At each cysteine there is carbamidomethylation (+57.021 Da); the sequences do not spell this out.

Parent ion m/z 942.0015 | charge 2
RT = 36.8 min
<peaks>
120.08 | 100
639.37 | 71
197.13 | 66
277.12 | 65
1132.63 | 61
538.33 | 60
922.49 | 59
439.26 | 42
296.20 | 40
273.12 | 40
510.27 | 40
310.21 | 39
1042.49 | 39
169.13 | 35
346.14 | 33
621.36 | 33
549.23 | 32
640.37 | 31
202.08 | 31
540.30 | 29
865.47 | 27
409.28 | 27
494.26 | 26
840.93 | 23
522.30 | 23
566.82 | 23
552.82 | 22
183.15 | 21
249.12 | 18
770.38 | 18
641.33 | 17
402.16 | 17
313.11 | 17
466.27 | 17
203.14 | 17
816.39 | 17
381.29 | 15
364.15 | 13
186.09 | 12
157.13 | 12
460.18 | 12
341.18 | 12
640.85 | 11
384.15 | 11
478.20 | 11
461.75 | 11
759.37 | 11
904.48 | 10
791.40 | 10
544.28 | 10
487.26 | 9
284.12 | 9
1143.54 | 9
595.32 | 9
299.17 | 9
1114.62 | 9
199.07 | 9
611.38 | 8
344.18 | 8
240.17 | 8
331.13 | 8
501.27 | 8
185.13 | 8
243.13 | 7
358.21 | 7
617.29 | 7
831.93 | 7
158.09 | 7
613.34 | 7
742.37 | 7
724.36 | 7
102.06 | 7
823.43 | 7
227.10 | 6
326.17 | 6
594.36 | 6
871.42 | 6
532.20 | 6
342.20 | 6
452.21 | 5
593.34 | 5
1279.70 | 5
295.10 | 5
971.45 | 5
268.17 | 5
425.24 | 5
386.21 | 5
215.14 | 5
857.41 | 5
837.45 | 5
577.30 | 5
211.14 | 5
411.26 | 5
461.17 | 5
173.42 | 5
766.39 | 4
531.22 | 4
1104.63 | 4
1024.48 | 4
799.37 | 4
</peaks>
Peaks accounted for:
ion	m/z
y2 +IA	203.14
b2 +VP	197.13
b3 +V	296.20
b4 +L	409.28
b5 +E	538.33
b6 +T	639.37
b8 +PE	865.47
b9 +G	922.49
b11 +PI	1132.63
b12 +F	1279.70
y2-H2O	185.13
b6-H2O	621.36
b9-H2O	904.48
b11-H2O	1114.62
a2	169.13
a4	381.29
a6	611.38
a11	1104.63
internal GPI	268.17
internal SNA	273.12
internal PEG	284.12
internal NAI	299.17
internal PVL	310.21
internal ESN-H2O	313.11
internal LET-H2O	326.17
internal ESN	331.13
internal VLE	342.20
internal LET	344.18
internal FES-H2O	346.14
internal PIF	358.21
internal FES	364.15
internal SNAI	386.21
internal ESNA	402.16
internal PVLE	439.26
internal FESN	478.20
internal PIFE	487.26
internal PEGPI	494.26
internal PVLET	540.30
internal PEGPIF	641.33
Imm-E	102.06
Imm-F	120.08
Shortlist: {"VPVLETPEGPIFESNAIA": "90%"}
Mods: none
Chemical formula: C86H135N19O28
Monoisotopic mass: 1881.9724 Da
Error: +8.5 ppm
Observed mass: 1881.988 Da
Peptide ends: one end was not made by the enzyme
Order not fixed by the main ion series: V1-P2, P7-E8, P10-I11, E13-A16, I17-A18

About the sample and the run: Sample origin: Arabidopsis thaliana. Anti-FLAG affinity purification of Pol V from T87 cells, anion exchange, filter-aided urea/IAA processing, trypsin digestion; C18 nanoLC 60 min gradient, Q Exactive data-dependent top 10 HCD. Recorded for this sample: strain: T87 cell line; material: cultured cells; genotype: stably expressing 3xFLAG-10xHis-NRPE1 and GFP; extract: anti-FLAG affinity purified Pol V complex; medium: JPL3 medium. Peptides were generated by digestion with trypsin. The instrument was Q Exactive, and the fragmentation method was HCD.